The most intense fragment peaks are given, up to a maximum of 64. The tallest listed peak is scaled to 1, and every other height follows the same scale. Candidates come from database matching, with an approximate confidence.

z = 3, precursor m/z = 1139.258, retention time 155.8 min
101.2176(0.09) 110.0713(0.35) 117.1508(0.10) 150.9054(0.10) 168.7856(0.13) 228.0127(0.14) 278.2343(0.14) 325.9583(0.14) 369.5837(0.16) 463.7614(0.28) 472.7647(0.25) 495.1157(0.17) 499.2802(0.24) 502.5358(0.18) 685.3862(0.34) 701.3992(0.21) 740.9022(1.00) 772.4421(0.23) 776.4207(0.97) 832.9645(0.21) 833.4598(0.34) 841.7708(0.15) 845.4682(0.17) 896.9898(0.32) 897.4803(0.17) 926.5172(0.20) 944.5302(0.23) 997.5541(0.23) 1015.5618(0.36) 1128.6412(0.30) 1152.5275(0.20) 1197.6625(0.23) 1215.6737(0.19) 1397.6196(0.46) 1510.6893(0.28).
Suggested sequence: (+229.16)-LAASEAATAISHQAIQILGGMGYVTEMPAER (0.90)
Formula: C145[13C]4H244N39[15N]O47S2; Calculated monoisotopic mass: 3414.7479 Da; Share of listed intensity explained: 68%; Cleavages seen: 13 of 30; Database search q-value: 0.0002; Source protein: short-chain acyl-CoA dehydrogenase (ACADS, A0ABI7YVI9); Location: 378-408; Order not shown by the fragments: L1-E5, A7-T8, H12-Q13, G19-M21, G22-R31
Fragment matches:
| m/z | ion |
|---|---|
| 1152.53 | y10 |
| 1397.62 | y13 |
| 1510.69 | y14 |
| 701.40 | b5 |
| 772.44 | b6 |
| 944.53 | b8 |
| 1015.56 | b9 |
| 1128.64 | b10 |
| 1215.67 | b11 |
| 740.90 | b13(2+) |
| 776.42 | b14(2+) |
| 832.96 | b15(2+) |
| 896.99 | b16(2+) |
| 926.52 | b8-H2O |
| 997.55 | b9-H2O |
| 1197.66 | b11-H2O |
| 110.07 | H immonium |
| 833.46 | b15(2+) M+1 |

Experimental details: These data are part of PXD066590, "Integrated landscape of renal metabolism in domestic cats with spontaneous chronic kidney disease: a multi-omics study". The origin of the sample is Felis catus. Sample details: material: kidney medulla. The proteins had been digested by trypsin. Data acquired on Orbitrap Fusion Lumos.